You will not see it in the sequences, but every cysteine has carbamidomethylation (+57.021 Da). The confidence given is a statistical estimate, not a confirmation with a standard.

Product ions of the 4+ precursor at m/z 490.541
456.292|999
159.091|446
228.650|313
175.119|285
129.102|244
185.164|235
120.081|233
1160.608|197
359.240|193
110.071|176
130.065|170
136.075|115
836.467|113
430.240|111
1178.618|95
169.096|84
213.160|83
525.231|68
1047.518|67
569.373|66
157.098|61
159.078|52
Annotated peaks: 175.12 y1+; 359.24 y3+; 456.29 y4+; 228.65 y4++; 569.37 y5+; 213.16 b2+; 836.47 b7+; 1178.62 b11+; 1160.61 b11-H2O+; 185.16 a2+; 169.10 PA internal; 110.07 H immonium
Possible identities:
1. LVELLMHPSASVLIPALR (prob. 0.90)
Elemental formula: C90H155N23O23S | Theoretical neutral mass: 1958.1387 Da | Backbone bonds with an ion: 7 of 17 | Measured neutral mass: 1958.135 Da | Stretches of unproven order: L1-V2, E3-H7, P8-S11, V12-L13, A16-L17

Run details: The digestion used trypsin. Spectrometer: Q Exactive.